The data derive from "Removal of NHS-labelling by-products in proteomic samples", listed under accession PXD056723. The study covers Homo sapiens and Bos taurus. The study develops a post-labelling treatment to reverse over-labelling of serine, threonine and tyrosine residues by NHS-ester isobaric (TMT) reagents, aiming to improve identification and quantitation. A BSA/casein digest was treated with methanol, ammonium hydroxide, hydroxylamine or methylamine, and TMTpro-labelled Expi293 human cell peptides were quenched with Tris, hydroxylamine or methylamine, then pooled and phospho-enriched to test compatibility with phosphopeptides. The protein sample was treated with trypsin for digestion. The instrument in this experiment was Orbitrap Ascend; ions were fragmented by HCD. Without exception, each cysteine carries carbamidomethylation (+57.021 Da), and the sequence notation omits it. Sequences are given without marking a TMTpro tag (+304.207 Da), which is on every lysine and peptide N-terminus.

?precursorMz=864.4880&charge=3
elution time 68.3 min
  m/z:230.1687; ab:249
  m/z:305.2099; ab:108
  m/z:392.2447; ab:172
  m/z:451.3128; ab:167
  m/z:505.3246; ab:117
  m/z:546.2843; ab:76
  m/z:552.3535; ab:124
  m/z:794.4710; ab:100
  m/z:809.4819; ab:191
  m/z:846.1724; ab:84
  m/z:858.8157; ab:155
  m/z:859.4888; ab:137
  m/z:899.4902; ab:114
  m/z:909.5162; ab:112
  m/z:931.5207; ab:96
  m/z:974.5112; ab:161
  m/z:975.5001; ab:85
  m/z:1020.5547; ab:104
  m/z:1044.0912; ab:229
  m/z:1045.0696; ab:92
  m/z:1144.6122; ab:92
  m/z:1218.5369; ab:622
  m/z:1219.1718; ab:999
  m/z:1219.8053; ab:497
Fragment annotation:
305.21 → cleaved tag
392.24 → b1
451.31 → y1
505.32 → b2
552.35 → y2
809.48 → y8++
858.82 → precursor-NH3+++
859.49 → b6
899.49 → b11++
909.52 → y5
931.52 → y10++
974.51 → b7
1020.55 → b13++
1044.09 → y13++
Peptide call: SLPGAEDYIKDLETK
P(correct): 0.99
Modified residues: only the fixed ones
Chemical formula: C98[13C]21H194N20[15N]6O36
Theoretical neutral mass: 2590.4676 Da
Intensity explained: 41%
Species: Homo sapiens
Neutral mass: 2590.442 Da
Order not shown by the fragments: P3-A5, Y8-K10, L12-E13